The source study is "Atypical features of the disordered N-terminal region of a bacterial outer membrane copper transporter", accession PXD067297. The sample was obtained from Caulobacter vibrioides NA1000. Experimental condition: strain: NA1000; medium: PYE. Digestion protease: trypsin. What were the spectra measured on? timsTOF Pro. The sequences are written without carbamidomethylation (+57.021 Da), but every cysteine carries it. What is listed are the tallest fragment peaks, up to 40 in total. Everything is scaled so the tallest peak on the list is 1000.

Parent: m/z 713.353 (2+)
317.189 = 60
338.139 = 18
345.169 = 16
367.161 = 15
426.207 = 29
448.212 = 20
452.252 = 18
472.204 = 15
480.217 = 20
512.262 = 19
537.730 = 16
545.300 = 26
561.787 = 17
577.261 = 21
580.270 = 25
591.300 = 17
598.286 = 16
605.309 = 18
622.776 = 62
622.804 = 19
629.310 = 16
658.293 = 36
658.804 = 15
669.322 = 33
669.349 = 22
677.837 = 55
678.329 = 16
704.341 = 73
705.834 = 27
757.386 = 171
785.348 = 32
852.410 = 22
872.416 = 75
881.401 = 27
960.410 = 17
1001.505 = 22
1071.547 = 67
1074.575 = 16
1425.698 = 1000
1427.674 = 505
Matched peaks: 317.189: y3 +AAR; 545.300: y5 +LD; 757.386: y7 +PD; 872.416: y8 +D; 1071.547: y10 +AK; 629.310: y12^2 +AD; 677.837: y13^2 +P; 669.322: b7; 881.401: b9 +PD; 704.341: precursor-H2O^2; 1425.698: precursor; 598.286: int PADAKD
Leading candidate: APADAKDPDLDAAR [confident]
Share of listed intensity explained: 60%; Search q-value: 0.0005; Organism: Caulobacter vibrioides; Observed mass: 1424.691 Da; Residues whose order the peaks leave open: A3-D4, A5-K6, P8-D9, L10-D11, A12-R14